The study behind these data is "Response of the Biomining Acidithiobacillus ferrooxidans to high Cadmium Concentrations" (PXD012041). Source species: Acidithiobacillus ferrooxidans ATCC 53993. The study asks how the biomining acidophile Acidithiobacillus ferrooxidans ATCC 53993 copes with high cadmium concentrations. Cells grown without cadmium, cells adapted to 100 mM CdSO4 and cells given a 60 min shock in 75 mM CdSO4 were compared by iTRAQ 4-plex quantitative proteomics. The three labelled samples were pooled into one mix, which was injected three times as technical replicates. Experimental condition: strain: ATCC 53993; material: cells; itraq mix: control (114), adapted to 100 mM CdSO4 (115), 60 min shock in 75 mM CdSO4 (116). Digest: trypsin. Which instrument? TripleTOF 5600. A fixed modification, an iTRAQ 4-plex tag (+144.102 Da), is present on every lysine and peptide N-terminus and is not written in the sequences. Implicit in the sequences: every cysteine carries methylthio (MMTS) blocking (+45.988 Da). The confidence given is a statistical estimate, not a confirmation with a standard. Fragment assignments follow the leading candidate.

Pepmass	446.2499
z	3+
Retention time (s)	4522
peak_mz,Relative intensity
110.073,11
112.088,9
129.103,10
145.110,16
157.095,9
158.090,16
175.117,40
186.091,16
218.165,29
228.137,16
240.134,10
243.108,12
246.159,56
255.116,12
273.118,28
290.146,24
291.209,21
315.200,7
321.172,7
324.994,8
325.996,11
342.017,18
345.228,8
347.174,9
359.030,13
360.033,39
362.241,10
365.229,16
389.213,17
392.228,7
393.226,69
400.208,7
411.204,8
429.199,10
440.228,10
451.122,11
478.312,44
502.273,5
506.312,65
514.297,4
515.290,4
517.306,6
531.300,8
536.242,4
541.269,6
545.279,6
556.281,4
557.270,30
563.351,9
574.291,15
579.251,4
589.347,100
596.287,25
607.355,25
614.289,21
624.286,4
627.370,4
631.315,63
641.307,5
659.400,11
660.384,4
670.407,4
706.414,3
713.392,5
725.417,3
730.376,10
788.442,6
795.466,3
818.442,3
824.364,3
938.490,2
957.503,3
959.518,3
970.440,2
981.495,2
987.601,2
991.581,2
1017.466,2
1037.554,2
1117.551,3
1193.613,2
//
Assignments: 175.117 = y1; 290.146 = y2; 389.213 = y3; 574.291 = y5; 631.315 = y6; 730.376 = y7; 246.159 = b1; 393.226 = b2; 506.312 = b3; 607.355 = b4; 706.414 = b5; 158.090 = y1-NH3; 273.118 = y2-NH3; 556.281 = y5-H2O; 557.270 = y5-NH3; 614.289 = y6-NH3; 589.347 = b4-H2O; 218.165 = a1; 365.229 = a2; 478.312 = a3; 243.108 = GQG internal; 112.088 = imm R-NH3; 145.110 = intact tag
Peptide call: TFLTVGQGVDR
Estimated confidence: firm
Not ruled out: nothing close
Modifications: only the fixed ones
Precursor error: +0.8 ppm
Matched intensity: 61%
Cleavages seen: 9 of 10
Measured neutral mass: 1335.728 Da
Order taken from the database: Q7-G8